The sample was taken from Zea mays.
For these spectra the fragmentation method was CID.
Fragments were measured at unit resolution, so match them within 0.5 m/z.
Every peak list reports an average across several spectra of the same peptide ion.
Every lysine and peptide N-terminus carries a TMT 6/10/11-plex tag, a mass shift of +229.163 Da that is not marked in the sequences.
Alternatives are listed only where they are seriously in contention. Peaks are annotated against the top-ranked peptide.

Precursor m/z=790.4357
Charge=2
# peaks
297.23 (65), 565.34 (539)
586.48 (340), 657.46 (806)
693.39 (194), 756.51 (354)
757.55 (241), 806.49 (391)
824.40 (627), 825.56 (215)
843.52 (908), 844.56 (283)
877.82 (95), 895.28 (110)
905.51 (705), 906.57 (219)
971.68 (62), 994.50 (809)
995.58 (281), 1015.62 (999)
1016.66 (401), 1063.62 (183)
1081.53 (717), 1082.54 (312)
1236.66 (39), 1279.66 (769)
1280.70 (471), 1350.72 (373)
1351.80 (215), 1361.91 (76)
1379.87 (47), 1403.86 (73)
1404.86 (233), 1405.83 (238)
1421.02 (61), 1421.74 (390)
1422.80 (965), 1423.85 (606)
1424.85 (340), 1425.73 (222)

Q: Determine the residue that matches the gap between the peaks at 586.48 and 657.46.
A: They sit 70.98 apart, and that matches alanine (A) (residue mass 71.04).

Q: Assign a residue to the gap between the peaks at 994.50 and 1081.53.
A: For a gap of 87.03, the match is serine (S), with residue mass 87.03.

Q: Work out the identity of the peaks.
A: y6 586.48; y7 657.46; y8 756.51; y9 843.52; y11 1015.62; y13 1279.66; b3 565.34; b6 824.40; b8 994.50; b9 1081.53; b13 1405.83; b6-H2O 806.49; b7-H2O 905.51; b9-H2O 1063.62; b6 isotope 825.56; y9 isotope 844.56; b7-H2O isotope 906.57; b8 isotope 995.58; y11 isotope 1016.66; b9 isotope 1082.54; y13 isotope 1280.70

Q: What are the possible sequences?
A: ATYTASVASPAGVR
Conf.: 0.99

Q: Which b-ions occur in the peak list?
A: b3, b6, b8, b9 and b13.

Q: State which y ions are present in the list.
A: y6, y7, y8, y9, y11 and y13.

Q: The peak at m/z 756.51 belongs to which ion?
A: m/z 756.51: y8, the last 8 residues (VASPAGVR), charge 1+.